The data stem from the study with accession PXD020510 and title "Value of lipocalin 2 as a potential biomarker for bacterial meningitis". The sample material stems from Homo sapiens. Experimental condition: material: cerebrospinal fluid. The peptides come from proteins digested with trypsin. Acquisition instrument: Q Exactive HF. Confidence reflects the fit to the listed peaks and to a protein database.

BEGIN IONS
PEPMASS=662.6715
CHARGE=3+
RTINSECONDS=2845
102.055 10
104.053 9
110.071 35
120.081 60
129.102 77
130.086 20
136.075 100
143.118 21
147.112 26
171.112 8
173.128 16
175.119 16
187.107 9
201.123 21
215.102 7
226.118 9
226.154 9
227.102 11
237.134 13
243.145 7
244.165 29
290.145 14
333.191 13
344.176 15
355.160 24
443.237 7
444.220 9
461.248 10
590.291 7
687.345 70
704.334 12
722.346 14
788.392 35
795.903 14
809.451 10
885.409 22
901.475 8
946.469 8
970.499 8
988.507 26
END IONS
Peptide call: NKYAASSYLSLTPEQWK (prob. 0.99)
Modified residues: none
Matched intensity: 69%
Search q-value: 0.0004
Observed mass: 1984.993 Da
Residues the ladder does not order: N1-K2, Y3-S7
Peaks accounted for: y1 (147.112), y2 (333.191), y3 (461.248), y4 (590.291), y5 (687.345), y5²⁺ (344.176), y6 (788.392), y7 (901.475), y8 (988.507), b2 (243.145), b7 (722.346), b8 (885.409), y1-H2O (129.102), y1-NH3 (130.086), y3-H2O (443.237), y3-NH3 (444.220), y8-H2O (970.499), b2-NH3 (226.118), b7-H2O (704.334), LS-CO internal (173.128), LS internal (201.123), PE internal (227.102), PEQ internal (355.160), Imm-E (102.055), Imm-Y (136.075)